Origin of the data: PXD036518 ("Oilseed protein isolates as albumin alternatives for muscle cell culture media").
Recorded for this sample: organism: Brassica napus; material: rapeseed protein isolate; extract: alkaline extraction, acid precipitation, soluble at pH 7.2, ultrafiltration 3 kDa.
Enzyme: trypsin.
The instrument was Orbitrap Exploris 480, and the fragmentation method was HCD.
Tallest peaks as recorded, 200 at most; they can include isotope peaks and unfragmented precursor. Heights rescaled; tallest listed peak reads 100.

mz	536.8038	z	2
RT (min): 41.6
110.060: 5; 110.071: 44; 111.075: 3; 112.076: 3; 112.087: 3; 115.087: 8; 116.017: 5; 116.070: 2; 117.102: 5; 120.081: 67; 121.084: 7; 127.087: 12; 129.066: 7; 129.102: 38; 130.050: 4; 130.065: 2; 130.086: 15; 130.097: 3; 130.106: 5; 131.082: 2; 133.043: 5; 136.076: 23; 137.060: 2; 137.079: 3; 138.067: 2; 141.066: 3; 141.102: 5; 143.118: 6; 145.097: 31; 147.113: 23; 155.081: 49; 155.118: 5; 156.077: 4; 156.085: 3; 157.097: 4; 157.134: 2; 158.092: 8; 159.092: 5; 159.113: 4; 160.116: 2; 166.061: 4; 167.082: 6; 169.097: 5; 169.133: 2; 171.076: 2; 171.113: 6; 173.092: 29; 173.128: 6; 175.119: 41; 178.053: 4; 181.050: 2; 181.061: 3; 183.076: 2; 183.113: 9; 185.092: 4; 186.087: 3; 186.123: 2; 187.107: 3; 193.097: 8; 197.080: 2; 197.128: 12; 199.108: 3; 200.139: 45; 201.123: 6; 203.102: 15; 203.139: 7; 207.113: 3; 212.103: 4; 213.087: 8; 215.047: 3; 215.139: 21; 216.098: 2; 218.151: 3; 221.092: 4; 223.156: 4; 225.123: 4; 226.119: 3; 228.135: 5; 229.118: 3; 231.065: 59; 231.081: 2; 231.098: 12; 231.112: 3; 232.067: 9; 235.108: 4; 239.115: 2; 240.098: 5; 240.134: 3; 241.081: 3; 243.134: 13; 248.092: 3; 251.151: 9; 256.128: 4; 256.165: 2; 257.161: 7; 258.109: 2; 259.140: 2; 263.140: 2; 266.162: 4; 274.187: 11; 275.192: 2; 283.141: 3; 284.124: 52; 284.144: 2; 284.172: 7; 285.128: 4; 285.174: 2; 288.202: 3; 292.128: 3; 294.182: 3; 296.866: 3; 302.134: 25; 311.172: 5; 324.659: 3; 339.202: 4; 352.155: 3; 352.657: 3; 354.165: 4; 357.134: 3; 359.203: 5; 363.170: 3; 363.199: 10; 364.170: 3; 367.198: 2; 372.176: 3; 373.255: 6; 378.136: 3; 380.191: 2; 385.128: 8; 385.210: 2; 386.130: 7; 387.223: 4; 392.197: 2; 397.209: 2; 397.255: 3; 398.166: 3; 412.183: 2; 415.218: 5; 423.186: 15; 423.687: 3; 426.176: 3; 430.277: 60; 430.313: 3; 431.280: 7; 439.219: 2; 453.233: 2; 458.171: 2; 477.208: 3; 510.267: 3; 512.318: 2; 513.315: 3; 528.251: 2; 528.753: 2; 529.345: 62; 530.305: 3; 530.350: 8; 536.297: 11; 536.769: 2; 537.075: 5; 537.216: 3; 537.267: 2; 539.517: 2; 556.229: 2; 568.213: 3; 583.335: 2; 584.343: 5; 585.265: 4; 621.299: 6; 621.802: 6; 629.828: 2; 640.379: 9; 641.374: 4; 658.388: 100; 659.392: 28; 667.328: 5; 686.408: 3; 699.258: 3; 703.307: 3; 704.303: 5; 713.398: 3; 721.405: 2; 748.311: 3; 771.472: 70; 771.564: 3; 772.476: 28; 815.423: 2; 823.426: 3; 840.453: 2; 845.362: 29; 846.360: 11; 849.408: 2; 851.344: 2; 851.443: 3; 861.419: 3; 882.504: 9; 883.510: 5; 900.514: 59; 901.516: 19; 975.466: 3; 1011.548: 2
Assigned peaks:
| m/z | ion |
|---|---|
| 175.119 | y1 +R |
| 274.187 | y2 +V |
| 373.255 | y3 +V |
| 430.277 | y4 +G |
| 529.345 | y5 +V |
| 658.388 | y6 +E |
| 771.472 | y7 +I |
| 900.514 | y8 +E |
| 173.092 | b2 +AT |
| 302.134 | b3 +E |
| 415.218 | b4 +I |
| 158.092 | y1-NH3 |
| 257.161 | y2-NH3 |
| 512.318 | y5-NH3 |
| 640.379 | y6-H2O |
| 882.504 | y8-H2O |
| 155.081 | b2-H2O |
| 284.124 | b3-H2O |
| 397.209 | b4-H2O |
| 145.097 | a2 |
| 387.223 | a4 |
| 129.102 | int VG-CO |
| 157.097 | int VG |
| 201.123 | int EV-CO |
| 203.102 | int TE-CO |
| 213.087 | int TE-H2O |
| 215.139 | int EI-CO |
| 225.123 | int EI-H2O |
| 229.118 | int EV |
| 231.098 | int TE |
| 243.134 | int EI |
| 256.165 | int VGV |
| 354.165 | int EIE-H2O |
| 372.176 | int EIE |
| 385.210 | int EVGV |
| 112.087 | imm. R-NH3 |
| 156.085 | b2-H2O 13C |
| 275.192 | y2 13C |
| 285.128 | b3-H2O 13C |
| 431.280 | y4 13C |
| 530.350 | y5 13C |
| 659.392 | y6 13C |
| 772.476 | y7 13C |
| 883.510 | y8-H2O 13C |
| 901.516 | y8 13C |
Sequence: ATEIEVGVVR (confidence 99%)
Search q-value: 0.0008 | Observed mass: 1071.593 Da